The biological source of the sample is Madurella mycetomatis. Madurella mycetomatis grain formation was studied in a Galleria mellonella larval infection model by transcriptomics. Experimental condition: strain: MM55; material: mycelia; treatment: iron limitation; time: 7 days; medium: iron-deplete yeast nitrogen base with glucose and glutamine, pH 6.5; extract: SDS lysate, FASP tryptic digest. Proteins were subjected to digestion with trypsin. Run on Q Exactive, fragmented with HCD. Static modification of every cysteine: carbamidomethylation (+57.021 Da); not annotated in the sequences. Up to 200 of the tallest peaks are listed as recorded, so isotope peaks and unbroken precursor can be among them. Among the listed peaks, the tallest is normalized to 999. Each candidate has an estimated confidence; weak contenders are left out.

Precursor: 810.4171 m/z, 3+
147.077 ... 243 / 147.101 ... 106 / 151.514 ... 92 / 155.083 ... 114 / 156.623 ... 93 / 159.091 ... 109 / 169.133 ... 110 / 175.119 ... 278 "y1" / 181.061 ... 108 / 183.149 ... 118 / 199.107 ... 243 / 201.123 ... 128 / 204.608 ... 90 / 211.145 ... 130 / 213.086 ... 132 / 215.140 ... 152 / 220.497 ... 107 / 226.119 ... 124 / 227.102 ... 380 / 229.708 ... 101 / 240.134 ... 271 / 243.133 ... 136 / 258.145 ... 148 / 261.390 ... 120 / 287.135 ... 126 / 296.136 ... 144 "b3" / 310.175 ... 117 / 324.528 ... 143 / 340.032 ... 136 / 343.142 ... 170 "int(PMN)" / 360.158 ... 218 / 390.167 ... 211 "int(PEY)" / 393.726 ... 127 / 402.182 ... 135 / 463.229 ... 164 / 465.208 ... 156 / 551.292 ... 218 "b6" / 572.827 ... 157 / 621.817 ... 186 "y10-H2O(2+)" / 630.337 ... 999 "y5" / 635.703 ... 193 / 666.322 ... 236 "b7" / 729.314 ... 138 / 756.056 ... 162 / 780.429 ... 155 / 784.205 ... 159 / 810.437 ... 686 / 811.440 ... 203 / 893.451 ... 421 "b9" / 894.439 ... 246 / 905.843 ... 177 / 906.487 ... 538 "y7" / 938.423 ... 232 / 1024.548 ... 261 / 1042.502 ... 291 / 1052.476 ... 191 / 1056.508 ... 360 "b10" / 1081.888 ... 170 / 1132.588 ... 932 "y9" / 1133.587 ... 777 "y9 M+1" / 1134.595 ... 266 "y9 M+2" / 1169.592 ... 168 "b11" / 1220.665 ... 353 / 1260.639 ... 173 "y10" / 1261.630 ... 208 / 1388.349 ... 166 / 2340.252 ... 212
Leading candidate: GTHVGVDLNYIQPEYIPMNIR (confidence 0.99)
Calculated monoisotopic mass: 2428.2209 Da; Precursor error: +3.5 ppm; Bonds covered: 10 of 20; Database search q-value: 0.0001; Protein match: Trans-aconitate 2-methyltransferase (MMYC01_202912, A0A175W9P0); Organism: Madurella mycetomatis; Measured neutral mass: 2428.229 Da; Order taken from the database: G1-H3, V4-V6, L8-N9, P13-E14, Y15-I16, P17-I20